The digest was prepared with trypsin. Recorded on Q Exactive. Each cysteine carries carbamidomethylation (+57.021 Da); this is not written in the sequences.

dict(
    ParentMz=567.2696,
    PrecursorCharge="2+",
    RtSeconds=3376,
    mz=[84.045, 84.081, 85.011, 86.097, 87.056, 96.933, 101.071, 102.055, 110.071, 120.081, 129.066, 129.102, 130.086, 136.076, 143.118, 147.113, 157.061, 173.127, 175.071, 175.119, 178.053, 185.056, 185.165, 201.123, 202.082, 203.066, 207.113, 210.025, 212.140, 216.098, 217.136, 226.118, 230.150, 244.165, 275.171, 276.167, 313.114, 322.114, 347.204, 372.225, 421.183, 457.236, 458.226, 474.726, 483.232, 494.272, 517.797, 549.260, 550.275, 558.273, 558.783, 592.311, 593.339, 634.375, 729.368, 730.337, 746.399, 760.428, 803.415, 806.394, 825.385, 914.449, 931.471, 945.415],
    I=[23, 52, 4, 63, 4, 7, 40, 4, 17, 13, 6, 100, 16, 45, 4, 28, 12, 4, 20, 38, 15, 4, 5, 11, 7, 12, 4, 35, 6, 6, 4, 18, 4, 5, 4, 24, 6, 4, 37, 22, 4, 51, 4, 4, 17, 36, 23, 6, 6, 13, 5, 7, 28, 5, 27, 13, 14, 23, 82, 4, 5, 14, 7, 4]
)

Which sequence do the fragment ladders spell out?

With a charge of 2+, the precursor at m/z 567.2696 amounts to 1132.525 Da as a neutral molecule.

Here is the y series, read from the C-terminus and starting from water plus a proton (19.018):
y1 175.119: +156.101 = R
y2 276.167: +101.048 = T
y3 347.204: +71.037 = A
y4 494.272: +147.068 = F
y5 593.339: +99.067 = V
y6 746.399: +153.060 = H(+15.99)
y7 803.415: +57.016 = G
y8 931.471: +128.056 = Q
Last y ion to whole peptide (MH+): 202.06 = maybe A + M, or D + S; order not shown

Combined: <gap 202.06>QGH(ox)VFATR. These steps give only the mass of each gap.

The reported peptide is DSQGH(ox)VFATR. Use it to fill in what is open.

202.06: DS, 202.059 by calculation
The peptide's calculated mass is 1132.526 Da.

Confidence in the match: fairly confident, 90%
Interpreted peaks: 175.119 is y1 | 276.167 is y2 | 347.204 is y3 | 494.272 is y4 | 593.339 is y5 | 746.399 is y6 | 803.415 is y7 | 931.471 is y8 | 203.066 is b2 | 729.368 is y6-NH3 | 914.449 is y8-NH3 | 457.236 is y8-H2O 2+ | 185.056 is b2-H2O | 313.114 is b3-H2O | 175.071 is a2 | 84.045 is imm Q-NH3 | 101.071 is imm Q | 110.071 is imm H | 120.081 is imm F